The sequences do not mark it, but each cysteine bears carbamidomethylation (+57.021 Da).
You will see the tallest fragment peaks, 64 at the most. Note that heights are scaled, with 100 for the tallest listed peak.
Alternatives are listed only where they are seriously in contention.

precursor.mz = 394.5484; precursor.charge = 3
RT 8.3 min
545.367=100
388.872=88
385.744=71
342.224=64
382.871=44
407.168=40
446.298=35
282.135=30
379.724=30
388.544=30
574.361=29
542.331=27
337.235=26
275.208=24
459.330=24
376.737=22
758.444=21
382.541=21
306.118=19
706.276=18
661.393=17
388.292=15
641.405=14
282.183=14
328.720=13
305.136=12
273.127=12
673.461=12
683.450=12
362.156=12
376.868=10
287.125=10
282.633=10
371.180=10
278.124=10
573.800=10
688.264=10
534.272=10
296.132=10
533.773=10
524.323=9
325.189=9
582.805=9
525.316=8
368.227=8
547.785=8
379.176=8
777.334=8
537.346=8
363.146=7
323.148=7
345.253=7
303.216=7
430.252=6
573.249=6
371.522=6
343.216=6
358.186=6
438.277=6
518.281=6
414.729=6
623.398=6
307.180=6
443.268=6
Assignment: QGHTPSDALKK [99%]
Formula: C50H84N16O17
Calculated mass: 1180.6200 Da
Precursor mass error: +2.8 ppm
Cleavages seen: 7 of 10
Source protein: Acetyl-coenzyme A synthetase (acs, A0A7Y4MQA1)
Location: 580-590
Species: Myxococcus xanthus
Observed mass: 1180.623 Da
Residues the ladder does not order: Q1-H3
Ions assigned: 275.208 y2; 388.292 y3; 459.330 y4; 574.361 y5; 661.393 y6; 758.444 y7; 379.724 y7(2+); 430.252 y8(2+); 323.148 b3; 362.156 b7(2+); 518.281 y10-H2O(2+); 305.136 b3-H2O; 306.118 b3-NH3; 407.168 b4-NH3; 296.132 b6-NH3(2+); 706.276 b7-NH3; 388.544 precursor-H2O(3+); 388.872 precursor-NH3(3+)
Further peaks fit a co-eluting peptide: NKVTVVK, charge 2, m/z 394.26; its peaks: 345.253 y3; 446.298 y4; 542.331 b5; 545.367 y5; 673.461 y6

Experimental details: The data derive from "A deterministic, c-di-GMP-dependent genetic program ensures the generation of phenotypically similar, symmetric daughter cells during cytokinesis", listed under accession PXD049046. Sample: Myxococcus xanthus. The sample: material: cells; treatment: biotin 100 µM and cephalexin 35 µg/ml; time: 4 h; medium: 1% CTT liquid medium; extract: streptavidin enrichment of biotinylated proteins, on-bead tryptic digest. The enzyme used for digestion was trypsin. Peptides were fragmented with HCD and the spectra were recorded on Orbitrap Exploris 480.